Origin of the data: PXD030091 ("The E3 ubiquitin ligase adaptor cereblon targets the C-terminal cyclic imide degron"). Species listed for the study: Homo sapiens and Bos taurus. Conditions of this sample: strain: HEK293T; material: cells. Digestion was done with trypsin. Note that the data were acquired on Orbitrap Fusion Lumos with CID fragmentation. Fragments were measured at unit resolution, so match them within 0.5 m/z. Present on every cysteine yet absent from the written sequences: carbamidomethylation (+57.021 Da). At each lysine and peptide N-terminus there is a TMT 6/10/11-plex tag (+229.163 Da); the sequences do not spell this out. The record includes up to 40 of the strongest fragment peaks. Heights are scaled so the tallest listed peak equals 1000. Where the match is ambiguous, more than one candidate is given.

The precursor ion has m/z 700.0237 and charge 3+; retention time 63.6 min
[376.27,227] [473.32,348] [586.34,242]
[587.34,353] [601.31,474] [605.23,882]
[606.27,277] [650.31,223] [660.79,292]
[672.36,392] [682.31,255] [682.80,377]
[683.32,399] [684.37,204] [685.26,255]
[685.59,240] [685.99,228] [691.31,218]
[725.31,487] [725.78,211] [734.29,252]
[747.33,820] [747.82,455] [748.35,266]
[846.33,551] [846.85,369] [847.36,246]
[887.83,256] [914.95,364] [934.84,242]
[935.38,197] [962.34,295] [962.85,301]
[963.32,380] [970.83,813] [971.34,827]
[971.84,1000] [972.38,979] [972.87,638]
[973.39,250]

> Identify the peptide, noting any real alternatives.
MEDETQKELETMR, probability 99%

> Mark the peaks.
mz,ion
605.23,b3
747.33,y10++
846.33,b10++
725.31,b8++
683.32,y9++
963.32,b6
473.32,b6-H2O++
962.85,b12++
660.79,b7++
606.27,b3 isotope
734.29,b4

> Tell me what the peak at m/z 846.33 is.
m/z 846.33 is labelled b10++, which refers to the first 10 residues (MEDETQKELE), charge 2+.

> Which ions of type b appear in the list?
b3, b4, b6, b7, b8, b10 and b12.

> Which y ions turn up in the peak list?
y9 and y10.

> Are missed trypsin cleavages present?
The count is 1, after K7.